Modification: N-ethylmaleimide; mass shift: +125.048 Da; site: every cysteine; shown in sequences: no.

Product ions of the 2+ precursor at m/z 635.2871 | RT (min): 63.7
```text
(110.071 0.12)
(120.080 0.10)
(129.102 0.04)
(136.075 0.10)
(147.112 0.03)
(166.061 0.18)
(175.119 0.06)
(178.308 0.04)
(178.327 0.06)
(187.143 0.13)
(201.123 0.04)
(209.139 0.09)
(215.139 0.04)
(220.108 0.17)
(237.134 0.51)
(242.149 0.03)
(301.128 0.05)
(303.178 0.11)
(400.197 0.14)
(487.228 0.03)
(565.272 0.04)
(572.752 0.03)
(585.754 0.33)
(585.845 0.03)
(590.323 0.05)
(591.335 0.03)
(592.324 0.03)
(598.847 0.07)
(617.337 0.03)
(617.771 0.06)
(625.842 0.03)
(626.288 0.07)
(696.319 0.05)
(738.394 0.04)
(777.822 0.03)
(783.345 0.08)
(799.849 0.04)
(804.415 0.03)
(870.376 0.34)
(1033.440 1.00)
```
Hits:
#1 VHYSSMFDAGR: firm, 99%
PTMs: none | Chemical formula: C55H80N16O17S | Calculated monoisotopic mass: 1268.5608 Da | Mass error: -0.9 ppm | Residues the ladder does not order: F7-D8, A9-G10
Assignments: 175.12 = y1, 303.18 = y3, 565.27 = y5, 696.32 = y6, 783.35 = y7, 870.38 = y8, 1033.44 = y9, 585.75 = y10^2+, 237.13 = b2, 400.20 = b3, 487.23 = b4, 209.14 = a2, 626.29 = precursor-H2O^2+, 301.13 = internal-HY, 110.07 = immonium H, 120.08 = immonium F, 136.08 = immonium Y

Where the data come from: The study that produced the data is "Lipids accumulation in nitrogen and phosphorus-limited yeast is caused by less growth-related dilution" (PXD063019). The study covers Yarrowia lipolytica and Rhodotorula toruloides. The sample: strain: IFO0880; material: cells; method: label-free data-dependent acquisition, Orbitrap Fusion Lumos. The protease here was trypsin. Method used for fragmentation: HCD.